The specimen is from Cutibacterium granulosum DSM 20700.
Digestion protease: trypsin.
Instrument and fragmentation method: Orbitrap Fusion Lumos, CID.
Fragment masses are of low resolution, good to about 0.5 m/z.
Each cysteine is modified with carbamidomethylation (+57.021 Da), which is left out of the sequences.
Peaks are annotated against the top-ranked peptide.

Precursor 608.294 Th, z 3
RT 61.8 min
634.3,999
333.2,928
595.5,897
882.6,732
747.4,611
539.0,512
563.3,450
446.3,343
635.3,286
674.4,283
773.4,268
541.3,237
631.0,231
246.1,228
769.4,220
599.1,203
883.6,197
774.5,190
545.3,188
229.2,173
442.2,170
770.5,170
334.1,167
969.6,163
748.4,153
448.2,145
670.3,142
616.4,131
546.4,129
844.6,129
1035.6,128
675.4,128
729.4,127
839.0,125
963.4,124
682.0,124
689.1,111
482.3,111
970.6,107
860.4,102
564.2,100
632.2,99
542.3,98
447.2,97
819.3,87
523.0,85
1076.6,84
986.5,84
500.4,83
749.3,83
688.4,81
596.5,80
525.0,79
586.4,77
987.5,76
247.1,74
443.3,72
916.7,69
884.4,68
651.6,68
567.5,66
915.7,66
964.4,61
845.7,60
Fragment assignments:
y4	448.2
y5 +D	563.3
y6 +A	634.3
y7 +L	747.4
y8 +L	860.4
b8	963.4
b8(2+)	482.3
b9 +L	1076.6
b9(2+)	539.0
b10(2+) +L	595.5
b11(2+) +A	631.0
b12(2+) +D	688.4
b15(2+) +GDE	839.0
y5-H2O	545.3
y7-H2O	729.4
b10-H2O(2+)	586.4
y5 M+1	564.2
y6 M+1	635.3
y7 M+1	748.4
b8 M+1	964.4
Sequence: LHYAFAEMLLADGDEK
Assignment confidence: 99%
Modifications: none | Bonds covered: 6 of 15 | Protein match: Tetratricopeptide repeat protein (L860_03310, A0A9X5LU48) | Organism: Cutibacterium granulosum | Precursor neutral mass: 1821.860 Da | Residues the ladder does not order: L1-M8, G13-E15